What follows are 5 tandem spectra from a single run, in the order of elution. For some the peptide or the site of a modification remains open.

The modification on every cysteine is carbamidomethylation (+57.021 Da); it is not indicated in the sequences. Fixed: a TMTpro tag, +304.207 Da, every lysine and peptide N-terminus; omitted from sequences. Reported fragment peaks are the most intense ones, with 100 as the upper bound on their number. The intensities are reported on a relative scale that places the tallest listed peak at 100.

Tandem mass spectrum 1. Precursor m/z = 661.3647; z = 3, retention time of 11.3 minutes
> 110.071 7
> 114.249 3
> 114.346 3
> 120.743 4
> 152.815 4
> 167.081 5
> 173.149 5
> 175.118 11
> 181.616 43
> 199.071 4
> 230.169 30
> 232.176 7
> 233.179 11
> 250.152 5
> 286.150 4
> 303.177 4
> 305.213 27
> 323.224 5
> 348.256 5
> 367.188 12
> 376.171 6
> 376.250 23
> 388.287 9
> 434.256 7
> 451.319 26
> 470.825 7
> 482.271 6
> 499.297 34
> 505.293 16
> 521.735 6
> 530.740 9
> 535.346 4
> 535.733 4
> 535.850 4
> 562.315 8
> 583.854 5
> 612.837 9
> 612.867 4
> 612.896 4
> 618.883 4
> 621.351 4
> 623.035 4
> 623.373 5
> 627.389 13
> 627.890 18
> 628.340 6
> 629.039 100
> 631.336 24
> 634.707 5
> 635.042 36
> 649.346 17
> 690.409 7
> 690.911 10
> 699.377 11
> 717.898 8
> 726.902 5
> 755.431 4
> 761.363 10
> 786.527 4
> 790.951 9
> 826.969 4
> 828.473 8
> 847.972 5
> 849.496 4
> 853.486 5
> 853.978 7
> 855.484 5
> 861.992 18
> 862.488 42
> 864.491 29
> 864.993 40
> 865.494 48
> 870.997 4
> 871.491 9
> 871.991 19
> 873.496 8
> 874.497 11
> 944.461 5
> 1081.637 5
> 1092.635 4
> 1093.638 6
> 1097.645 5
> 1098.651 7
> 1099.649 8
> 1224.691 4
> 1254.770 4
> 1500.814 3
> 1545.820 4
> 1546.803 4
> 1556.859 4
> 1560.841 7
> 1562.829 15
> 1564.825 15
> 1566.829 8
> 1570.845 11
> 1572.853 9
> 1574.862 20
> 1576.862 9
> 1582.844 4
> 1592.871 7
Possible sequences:
* AEGS[Phospho]PSEGKK, 0.75
* AEGSPS[Phospho]EGKK, 0.15
Same sequence; the site is what is uncertain.
Source protein: Ribosome-binding protein 1 (RRBP1, Q9P2E9)
Protein positions: 570-579
Organism: Homo sapiens
Peak labels for the leading candidate: 305.21 -> tag ion, 348.26 -> a1, 376.25 -> b1, 451.32 -> y1, 470.83 -> y3 2+, 505.29 -> b2, 535.35 -> y4 2+, 535.85 -> y4 2+ 13C, 562.32 -> b3, 627.39 -> y6 2+, 627.89 -> y6 2+ 13C, 631.34 -> b4-H3PO4, 690.41 -> y8-H3PO4 2+, 690.91 -> y8-H3PO4 2+ 13C, 944.46 -> b7-H3PO4

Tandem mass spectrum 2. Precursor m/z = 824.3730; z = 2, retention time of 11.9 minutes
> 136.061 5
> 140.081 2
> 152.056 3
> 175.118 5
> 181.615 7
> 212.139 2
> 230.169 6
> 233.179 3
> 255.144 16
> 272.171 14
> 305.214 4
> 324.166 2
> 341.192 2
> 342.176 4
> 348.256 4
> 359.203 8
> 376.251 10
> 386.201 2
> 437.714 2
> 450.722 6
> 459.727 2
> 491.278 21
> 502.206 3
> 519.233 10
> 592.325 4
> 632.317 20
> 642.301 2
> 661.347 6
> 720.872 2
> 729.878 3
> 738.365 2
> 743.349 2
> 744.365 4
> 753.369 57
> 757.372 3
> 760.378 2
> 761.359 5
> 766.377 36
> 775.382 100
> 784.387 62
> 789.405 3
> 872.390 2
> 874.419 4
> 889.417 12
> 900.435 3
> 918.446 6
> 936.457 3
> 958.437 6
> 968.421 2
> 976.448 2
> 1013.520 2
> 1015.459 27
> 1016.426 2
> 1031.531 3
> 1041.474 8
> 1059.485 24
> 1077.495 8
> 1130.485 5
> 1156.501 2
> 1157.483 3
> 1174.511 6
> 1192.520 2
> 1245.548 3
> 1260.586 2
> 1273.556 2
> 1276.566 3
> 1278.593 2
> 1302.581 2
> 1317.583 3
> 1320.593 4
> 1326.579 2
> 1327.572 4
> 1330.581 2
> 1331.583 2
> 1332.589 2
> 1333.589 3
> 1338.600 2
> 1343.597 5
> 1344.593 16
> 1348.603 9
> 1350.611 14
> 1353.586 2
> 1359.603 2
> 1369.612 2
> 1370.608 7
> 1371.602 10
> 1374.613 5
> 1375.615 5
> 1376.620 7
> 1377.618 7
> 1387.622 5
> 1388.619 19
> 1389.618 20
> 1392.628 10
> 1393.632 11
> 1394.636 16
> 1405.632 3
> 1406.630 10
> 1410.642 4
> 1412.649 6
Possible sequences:
* ADTS[Phospho]QEICSPR, 0.98
Intensity explained: 37%
Source protein: Nuclear pore complex protein Nup98-Nup96 (NUP98, P52948)
Protein positions: 1020-1030
Organism: Homo sapiens
Peak labels: 175.12 -> y1, 255.14 -> y2-NH3, 272.17 -> y2, 305.21 -> tag ion, 341.19 -> y3-H2O, 342.18 -> y3-NH3, 348.26 -> a1, 359.20 -> y3, 376.25 -> b1, 491.28 -> b2, 502.21 -> y4-NH3, 519.23 -> y4, 592.33 -> b3, 632.32 -> y5, 661.35 -> b4-H3PO4, 743.35 -> y6-H2O, 761.36 -> y6, 775.38 -> precursor-H3PO4 2+, 789.41 -> b5-H3PO4, 872.39 -> y7-NH3, 889.42 -> y7, 918.45 -> b6-H3PO4, 958.44 -> y8-H3PO4, 1016.43 -> b6, 1031.53 -> b7-H3PO4, 1059.49 -> y9-H3PO4, 1174.51 -> y10-H3PO4, 1278.59 -> b9-H3PO4

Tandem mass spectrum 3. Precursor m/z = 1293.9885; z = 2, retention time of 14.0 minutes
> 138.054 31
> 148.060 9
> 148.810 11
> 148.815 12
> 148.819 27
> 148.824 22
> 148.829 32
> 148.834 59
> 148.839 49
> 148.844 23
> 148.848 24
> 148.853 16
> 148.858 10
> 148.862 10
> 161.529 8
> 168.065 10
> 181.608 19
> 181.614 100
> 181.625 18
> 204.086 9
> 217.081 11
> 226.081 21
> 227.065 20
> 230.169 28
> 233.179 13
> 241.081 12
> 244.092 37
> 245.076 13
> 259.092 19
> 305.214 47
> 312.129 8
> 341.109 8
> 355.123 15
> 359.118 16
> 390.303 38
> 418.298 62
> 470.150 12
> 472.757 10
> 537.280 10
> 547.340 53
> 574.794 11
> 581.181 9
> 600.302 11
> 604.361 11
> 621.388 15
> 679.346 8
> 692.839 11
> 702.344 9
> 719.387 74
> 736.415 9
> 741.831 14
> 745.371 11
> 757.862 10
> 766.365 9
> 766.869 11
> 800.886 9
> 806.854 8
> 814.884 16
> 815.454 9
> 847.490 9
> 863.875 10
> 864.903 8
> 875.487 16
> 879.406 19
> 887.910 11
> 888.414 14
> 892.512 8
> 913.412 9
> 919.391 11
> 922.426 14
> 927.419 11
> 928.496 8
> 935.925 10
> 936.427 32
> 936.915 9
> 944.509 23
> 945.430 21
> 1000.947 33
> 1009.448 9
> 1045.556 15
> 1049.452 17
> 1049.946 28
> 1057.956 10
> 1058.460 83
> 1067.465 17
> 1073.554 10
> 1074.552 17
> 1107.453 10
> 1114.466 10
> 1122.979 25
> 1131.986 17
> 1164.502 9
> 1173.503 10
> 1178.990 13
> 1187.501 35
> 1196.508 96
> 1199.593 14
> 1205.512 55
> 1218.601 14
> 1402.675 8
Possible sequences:
* LEGDRS[Phospho]EGS[Phospho]GQENENEDEE, 0.99
Intensity explained: 19%
Source protein: DDB1- and CUL4-associated factor 6 (DCAF6, Q58WW2)
Protein positions: 842-860
Organism: Homo sapiens
Peak labels: 148.06 -> y1, 259.09 -> y2-H2O, 305.21 -> tag ion, 390.30 -> a1, 418.30 -> b1, 547.34 -> b2, 604.36 -> b3, 719.39 -> b4, 741.83 -> b11-H3PO4 2+, 847.49 -> a5, 875.49 -> b5, 944.51 -> b6-H3PO4, 1073.55 -> b7-H3PO4

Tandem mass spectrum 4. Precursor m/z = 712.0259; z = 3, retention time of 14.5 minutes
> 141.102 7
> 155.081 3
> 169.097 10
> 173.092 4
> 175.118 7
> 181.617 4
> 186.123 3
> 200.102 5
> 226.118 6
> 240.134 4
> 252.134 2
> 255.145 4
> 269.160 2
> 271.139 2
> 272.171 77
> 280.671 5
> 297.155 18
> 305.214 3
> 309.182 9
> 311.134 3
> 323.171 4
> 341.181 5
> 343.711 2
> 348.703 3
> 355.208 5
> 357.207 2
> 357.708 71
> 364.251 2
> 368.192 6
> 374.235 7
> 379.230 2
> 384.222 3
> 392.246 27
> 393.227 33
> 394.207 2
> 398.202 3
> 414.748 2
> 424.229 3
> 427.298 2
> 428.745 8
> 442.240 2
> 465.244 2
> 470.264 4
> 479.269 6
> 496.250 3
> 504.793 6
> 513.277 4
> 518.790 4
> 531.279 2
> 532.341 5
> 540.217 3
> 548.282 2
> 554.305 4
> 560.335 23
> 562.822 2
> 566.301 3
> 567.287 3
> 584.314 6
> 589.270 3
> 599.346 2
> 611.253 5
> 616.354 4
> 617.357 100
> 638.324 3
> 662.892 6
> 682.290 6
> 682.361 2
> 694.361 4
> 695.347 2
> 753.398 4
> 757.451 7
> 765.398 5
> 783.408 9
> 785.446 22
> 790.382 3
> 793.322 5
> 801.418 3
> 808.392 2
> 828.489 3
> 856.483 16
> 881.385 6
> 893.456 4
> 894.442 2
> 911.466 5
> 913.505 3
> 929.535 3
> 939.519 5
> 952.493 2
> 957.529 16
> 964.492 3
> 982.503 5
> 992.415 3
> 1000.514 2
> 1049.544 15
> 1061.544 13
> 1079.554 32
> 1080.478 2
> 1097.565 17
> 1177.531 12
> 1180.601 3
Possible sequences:
* SPAGPAATPAQAQAAST[Phospho]PR, 0.98
Intensity explained: 64%
Source protein: Treacle protein (TCOF1, Q13428)
Protein positions: 967-985
Organism: Homo sapiens
Peak labels: 141.10 -> int. PA-CO, 155.08 -> int. GP, 169.10 -> int. PA, 173.09 -> int. AT, 175.12 -> y1, 200.10 -> int. AQ, 226.12 -> int. PAG, 240.13 -> int. PAA, 255.15 -> y2-NH3, 271.14 -> int. AQA, 272.17 -> y2, 297.16 -> int. PAQ, 305.21 -> tag ion, 323.17 -> int. PAGP, 341.18 -> int. PAAT, 355.21 -> y3-H3PO4, 364.25 -> a1, 368.19 -> int. PAQA, 392.25 -> b1, 394.21 -> int. PAGPA, 398.20 -> int. TPAQ, 442.24 -> y4-H3PO4, 465.24 -> int. PAGPAA, 496.25 -> int. PAQAQ, 513.28 -> y5-H3PO4, 532.34 -> a3, 540.22 -> y4, 560.34 -> b3, 567.29 -> int. PAQAQA, 584.31 -> y6-H3PO4, 589.27 -> y11 2+, 599.35 -> b4-H2O, 611.25 -> y5, 617.36 -> b4, 682.29 -> y6, 757.45 -> a6, 783.41 -> y8-H3PO4, 785.45 -> b6, 793.32 -> y7-NH3, 828.49 -> a7, 856.48 -> b7, 881.39 -> y8, 911.47 -> y9-H3PO4, 929.54 -> a8, 939.52 -> b8-H2O, 957.53 -> b8, 982.50 -> y10-H3PO4, 992.42 -> y9-NH3, 1079.55 -> y11-H3PO4, 1080.48 -> y10, 1177.53 -> y11, 1180.60 -> y12-H3PO4

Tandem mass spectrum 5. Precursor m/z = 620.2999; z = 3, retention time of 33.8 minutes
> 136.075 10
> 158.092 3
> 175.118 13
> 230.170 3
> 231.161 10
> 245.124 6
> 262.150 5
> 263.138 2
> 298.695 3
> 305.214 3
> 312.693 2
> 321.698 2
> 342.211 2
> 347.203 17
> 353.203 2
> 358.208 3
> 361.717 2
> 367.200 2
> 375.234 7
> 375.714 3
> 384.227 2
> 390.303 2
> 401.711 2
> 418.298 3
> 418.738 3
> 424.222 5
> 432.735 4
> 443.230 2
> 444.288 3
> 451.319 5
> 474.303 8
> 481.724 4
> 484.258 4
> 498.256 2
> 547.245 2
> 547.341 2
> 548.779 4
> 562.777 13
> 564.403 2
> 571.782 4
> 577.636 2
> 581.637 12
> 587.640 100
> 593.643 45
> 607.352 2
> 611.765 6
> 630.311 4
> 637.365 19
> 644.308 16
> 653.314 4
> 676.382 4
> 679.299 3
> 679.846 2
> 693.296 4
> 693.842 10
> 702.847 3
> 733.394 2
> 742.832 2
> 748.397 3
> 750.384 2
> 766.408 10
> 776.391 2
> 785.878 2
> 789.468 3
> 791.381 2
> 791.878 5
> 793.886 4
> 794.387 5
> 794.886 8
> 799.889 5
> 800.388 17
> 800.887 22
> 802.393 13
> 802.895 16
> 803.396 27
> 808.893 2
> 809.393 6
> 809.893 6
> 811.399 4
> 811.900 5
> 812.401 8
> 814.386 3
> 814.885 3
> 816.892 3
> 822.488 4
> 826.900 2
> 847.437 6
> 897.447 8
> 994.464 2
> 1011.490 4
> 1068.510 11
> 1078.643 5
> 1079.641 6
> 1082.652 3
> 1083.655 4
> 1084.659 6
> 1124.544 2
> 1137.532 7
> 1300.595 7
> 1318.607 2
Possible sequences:
* RYS[Phospho]GNMEYVISR, 0.99
Intensity explained: 49%
Source protein: Serine/threonine-protein kinase LATS1 (LATS1, O95835)
Protein positions: 276-287
Organism: Homo sapiens
Peak labels: 136.08 -> Imm-Y, 158.09 -> y1-NH3, 175.12 -> y1, 231.16 -> b1 2+, 245.12 -> y2-NH3, 262.15 -> y2, 263.14 -> int. YV, 305.21 -> tag ion, 312.69 -> b2 2+, 347.20 -> b3-H3PO4 2+, 358.21 -> y3-NH3, 375.23 -> y3, 375.71 -> b4-H3PO4 2+, 432.74 -> b5-H3PO4 2+, 474.30 -> y4, 481.72 -> b5 2+, 498.26 -> b6-H3PO4 2+, 547.25 -> b6 2+, 562.78 -> b7-H3PO4 2+, 587.64 -> precursor-H3PO4 3+, 607.35 -> b2-NH3, 611.77 -> b7 2+, 637.37 -> y5, 644.31 -> b8-H3PO4 2+, 693.30 -> b8 2+, 693.84 -> b9-H3PO4 2+, 742.83 -> b9 2+, 748.40 -> y6-H2O, 750.38 -> b10-H3PO4 2+, 766.41 -> y6, 791.38 -> b3, 897.45 -> y7, 994.46 -> y8-NH3, 1011.49 -> y8, 1068.51 -> y9, 1124.54 -> b7-H3PO4, 1137.53 -> y10-H3PO4, 1300.60 -> y11-H3PO4

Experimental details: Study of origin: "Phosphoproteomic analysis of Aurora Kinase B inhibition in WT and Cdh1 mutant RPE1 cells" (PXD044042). Source species: Homo sapiens. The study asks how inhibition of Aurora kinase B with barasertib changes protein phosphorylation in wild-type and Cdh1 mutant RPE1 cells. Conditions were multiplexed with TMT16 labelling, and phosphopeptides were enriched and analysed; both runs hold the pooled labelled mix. Experimental condition: strain: RPE1; material: cells; tmt mix: wild type and Cdh1 mutant, barasertib and untreated. The protein sample was treated with trypsin for digestion. Acquired on Orbitrap Eclipse with HCD.